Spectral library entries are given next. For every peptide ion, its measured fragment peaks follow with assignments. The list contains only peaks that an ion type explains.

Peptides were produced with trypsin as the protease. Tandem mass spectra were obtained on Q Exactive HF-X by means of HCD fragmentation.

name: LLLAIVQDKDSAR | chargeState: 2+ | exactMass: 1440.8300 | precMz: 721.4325
175.121|31 [y1+] 199.183|54 [a2+] 227.179|90 [b2+] 298.216|39 [int(LLA)]
333.192|23 [y3+] 340.264|49 [b3+] 411.302|74 [b4+] 516.284|24 [y9++]
551.805|42 [y10++] 576.316|25 [y5+] 608.346|74 [y11++] 664.889|25 [y12++]
691.346|26 [y6+] 819.407|54 [y7+] 918.475|100 [y8+] 1031.563|53 [y9+]
1102.598|44 [y10+]
//
Assignment confidence: near certain

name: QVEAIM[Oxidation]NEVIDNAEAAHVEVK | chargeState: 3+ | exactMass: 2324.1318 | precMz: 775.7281
110.073|44 [H immonium] 129.104|48 [y1-H2O+] 147.115|52 [y1+] 200.142|100 [a2+]
201.091|32 [int(EA)] 211.110|35 [b2-NH3+] 228.137|65 [b2+] 246.184|47 [y2+]
329.186|67 [a3+] 339.170|31 [b3-H2O+] 340.154|65 [b3-NH3+] 391.134|40 [int(M[Oxidation]NE)]
411.193|74 [b4-NH3+] 753.433|53 [y7+] 882.479|62 [y8+] 892.937|44 [y16++]
953.508|31 [y9+] 1067.557|31 [y10+] 1182.592|76 [y11+] 1295.673|48 [y12+]
//
Assignment confidence: near certain